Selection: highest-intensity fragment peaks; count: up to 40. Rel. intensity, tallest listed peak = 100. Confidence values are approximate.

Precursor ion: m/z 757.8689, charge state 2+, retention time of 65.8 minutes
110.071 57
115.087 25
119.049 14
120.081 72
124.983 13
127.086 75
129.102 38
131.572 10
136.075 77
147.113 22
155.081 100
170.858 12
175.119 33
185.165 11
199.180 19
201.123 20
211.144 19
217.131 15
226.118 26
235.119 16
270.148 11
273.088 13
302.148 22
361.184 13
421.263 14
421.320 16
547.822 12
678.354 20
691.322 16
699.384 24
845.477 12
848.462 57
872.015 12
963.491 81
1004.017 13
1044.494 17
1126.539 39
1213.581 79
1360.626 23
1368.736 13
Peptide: GPFSYDGINEFLR
Reliability: 99%
Modified residues: none
Elemental formula: C70H99N17O21
Theoretical neutral mass: 1513.7201 Da
Precursor error: +2.0 ppm
Share of listed intensity explained: 56%
Bond coverage: 7 of 12
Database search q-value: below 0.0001
Protein match: protein disulfide-isomerase (LOC103523841, A0A3Q0JKU9)
Taxon: Diaphorina citri
Measured neutral mass: 1513.723 Da
Stretches of unproven order: G1-P2, G7-I8, N9-L12
Peaks accounted for: 120.081 imm(F); 127.086 a(2); 136.075 imm(Y); 155.081 b(2); 175.119 y(1); 302.148 b(3); 678.354 y(5); 848.462 y(7); 963.491 y(8); 1126.539 y(9); 1213.581 y(10)

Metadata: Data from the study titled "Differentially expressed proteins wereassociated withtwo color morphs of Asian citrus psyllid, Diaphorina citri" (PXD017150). Sample organism: Diaphorina citri. The digestion used trypsin. The experiment used Q Exactive as its mass spectrometer.